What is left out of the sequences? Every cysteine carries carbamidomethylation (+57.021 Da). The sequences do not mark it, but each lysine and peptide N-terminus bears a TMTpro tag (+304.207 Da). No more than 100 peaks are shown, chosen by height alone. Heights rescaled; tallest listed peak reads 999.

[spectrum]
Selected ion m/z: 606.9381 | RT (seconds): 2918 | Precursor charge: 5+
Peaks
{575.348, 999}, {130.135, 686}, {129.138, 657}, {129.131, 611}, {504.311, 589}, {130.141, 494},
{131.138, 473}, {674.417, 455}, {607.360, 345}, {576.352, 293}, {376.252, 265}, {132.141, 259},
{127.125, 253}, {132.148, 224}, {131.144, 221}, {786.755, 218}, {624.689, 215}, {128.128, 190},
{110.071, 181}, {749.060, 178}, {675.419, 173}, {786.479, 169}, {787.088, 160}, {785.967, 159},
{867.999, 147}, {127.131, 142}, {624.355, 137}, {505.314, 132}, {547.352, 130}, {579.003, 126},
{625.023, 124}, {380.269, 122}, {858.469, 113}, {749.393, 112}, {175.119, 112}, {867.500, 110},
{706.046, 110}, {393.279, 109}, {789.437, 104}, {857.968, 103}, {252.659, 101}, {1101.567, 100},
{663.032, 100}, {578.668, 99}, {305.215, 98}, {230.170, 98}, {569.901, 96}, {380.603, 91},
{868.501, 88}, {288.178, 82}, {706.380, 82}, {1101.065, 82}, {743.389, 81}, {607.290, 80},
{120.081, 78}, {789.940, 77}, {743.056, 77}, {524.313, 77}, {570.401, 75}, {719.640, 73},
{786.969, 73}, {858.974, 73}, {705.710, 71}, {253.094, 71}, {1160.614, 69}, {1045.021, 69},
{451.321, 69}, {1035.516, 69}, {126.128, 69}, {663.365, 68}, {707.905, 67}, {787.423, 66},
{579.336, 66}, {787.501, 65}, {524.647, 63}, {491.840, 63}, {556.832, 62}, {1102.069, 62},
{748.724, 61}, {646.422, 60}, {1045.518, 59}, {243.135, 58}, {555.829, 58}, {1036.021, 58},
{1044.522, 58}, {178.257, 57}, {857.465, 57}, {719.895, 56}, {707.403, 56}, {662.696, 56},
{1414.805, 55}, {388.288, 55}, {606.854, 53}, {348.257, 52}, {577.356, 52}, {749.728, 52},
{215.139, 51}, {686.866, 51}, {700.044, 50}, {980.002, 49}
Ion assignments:
y1 +R	175.119
y4 2+ +VKK	569.901
y4 3+	380.269
y8 2+	785.967
y8 3+	524.313
y9 2+ +Y	867.500
y9 3+	578.668
y10 3+ +H	624.355
y11 3+ +D	662.696
y12 3+ +E	705.710
y13 3+ +E	748.724
b1 +A	376.252
b2 +Q	504.311
b3 +A	575.348
b4 +V	674.417
b5 +L	787.501
b8 +EED	1160.614
a1	348.257
a3	547.352
a4	646.422
LE-CO internal	215.139
LE internal	243.135
DH internal	253.094
imm. H	110.071
tag ion	305.215
tag reporter	126.128
tag reporter	127.125
tag reporter	127.131
tag reporter	128.128
tag reporter	129.131
tag reporter	129.138
tag reporter	130.135
tag reporter	130.141
tag reporter	131.138
tag reporter	131.144
tag reporter	132.141
tag reporter	132.148
y4 3+ isotope	380.603
b2 isotope	505.314
y8 3+ isotope	524.647
y4 2+ isotope	570.401
b3 isotope	576.352
b3 2nd isotope	577.356
y9 3+ isotope	579.003
y9 3+ 2nd isotope	579.336
y10 3+ isotope	624.689
y10 3+ 2nd isotope	625.023
y11 3+ isotope	663.032
y11 3+ 2nd isotope	663.365
b4 isotope	675.419
y12 3+ isotope	706.046
y12 3+ 2nd isotope	706.380
y9 2+ isotope	867.999
y9 2+ 2nd isotope	868.501
Putative IDs:
1. AQAVLEEDHYGMEDVKKR (99%)
Mods: only the fixed ones; Mass error: +3.8 ppm; Protein: Lon protease homolog, mitochondrial (Lonp1, Q8CGK3); Location: 472-489; Neutral mass: 3029.654 Da; Residues whose order the peaks leave open: G11-D14, V15-K17

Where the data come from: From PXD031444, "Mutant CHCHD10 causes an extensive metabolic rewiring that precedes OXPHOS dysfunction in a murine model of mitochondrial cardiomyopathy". Source organism: Mus musculus. Protease: trypsin. Precursors were fragmented using HCD; instrument: Orbitrap Fusion Lumos.